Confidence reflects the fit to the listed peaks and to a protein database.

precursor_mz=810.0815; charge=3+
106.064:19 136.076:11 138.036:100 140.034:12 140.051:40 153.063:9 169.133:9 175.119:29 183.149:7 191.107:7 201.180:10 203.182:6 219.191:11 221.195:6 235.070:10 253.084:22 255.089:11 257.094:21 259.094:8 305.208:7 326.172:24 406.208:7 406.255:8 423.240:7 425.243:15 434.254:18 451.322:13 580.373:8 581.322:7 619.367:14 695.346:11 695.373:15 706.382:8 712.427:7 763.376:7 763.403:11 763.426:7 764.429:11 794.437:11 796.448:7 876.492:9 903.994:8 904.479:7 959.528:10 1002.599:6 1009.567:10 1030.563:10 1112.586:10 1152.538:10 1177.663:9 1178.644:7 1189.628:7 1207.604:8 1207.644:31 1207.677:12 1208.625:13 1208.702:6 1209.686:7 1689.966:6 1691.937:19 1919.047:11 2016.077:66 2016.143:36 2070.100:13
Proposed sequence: (+304.21)-EFNVNEDVFANDSIELLR
Conf.: 0.90
Mods: an iTRAQ 8-plex tag on the N-terminus
Elemental formula: C100[13C]7H166N27[15N]O36
Intensity explained: 15%
Bond coverage: 9 of 17
Observed mass: 2427.223 Da
What each peak is:
m/z 175.119: y1
m/z 434.254: b1
m/z 695.373: b3
m/z 794.437: b4
m/z 1030.563: y9
m/z 959.528: y8
m/z 1152.538: b7
m/z 406.255: a1
m/z 581.322: b2
m/z 423.240: y7²⁺
m/z 712.427: y6-H2O

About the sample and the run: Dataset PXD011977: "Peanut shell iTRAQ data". Taxon: Arachis hypogaea. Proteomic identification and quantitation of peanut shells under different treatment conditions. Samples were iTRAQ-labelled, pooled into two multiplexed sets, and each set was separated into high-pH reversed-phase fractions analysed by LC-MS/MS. The sample: run type: fraction series; material: shell; extract: high-pH reversed-phase peptide fraction; itraq channels: mixed treatment conditions. Digest: trypsin. Acquisition instrument: TripleTOF 5600.